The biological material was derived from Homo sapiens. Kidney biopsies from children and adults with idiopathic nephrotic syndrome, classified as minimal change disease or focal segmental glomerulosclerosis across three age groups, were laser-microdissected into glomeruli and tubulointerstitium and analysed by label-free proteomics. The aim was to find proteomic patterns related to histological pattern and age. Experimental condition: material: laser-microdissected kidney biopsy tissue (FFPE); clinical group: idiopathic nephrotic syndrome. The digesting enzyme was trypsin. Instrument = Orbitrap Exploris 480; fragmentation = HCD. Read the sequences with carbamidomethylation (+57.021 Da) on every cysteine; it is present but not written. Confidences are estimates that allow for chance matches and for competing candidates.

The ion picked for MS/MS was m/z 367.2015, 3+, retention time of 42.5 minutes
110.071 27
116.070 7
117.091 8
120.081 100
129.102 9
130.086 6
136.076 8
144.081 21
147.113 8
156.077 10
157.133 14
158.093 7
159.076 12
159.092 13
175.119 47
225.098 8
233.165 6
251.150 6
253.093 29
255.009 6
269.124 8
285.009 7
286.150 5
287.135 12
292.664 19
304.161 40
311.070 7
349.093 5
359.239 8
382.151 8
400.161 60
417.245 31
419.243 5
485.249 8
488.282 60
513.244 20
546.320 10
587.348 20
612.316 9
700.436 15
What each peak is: 175.119 = y1 +R | 304.161 = y2 +E | 417.245 = y3 +I | 488.282 = y4 +A | 587.348 = y5 +V | 700.436 = y6 +L | 400.161 = b3 +FDH | 513.244 = b4 +L | 612.316 = b5 +V | 158.093 = y1-NH3 | 286.150 = y2-H2O | 287.135 = y2-NH3 | 382.151 = b3-H2O | 485.249 = a4 | 225.098 = internal-DH-CO | 251.150 = internal-HL | 253.093 = internal-DH | 110.071 = immonium H | 120.081 = immonium F
Putative IDs:
  FDHLVAIER (prob. 99%)
Modified residues: none; Elemental formula: C50H78N14O14; Calculated monoisotopic mass: 1098.5822 Da; Mass error: +0.4 ppm; Bond coverage: 6 of 8; Taxon: Homo sapiens; Neutral mass: 1098.583 Da; Stretches of unproven order: F1-H3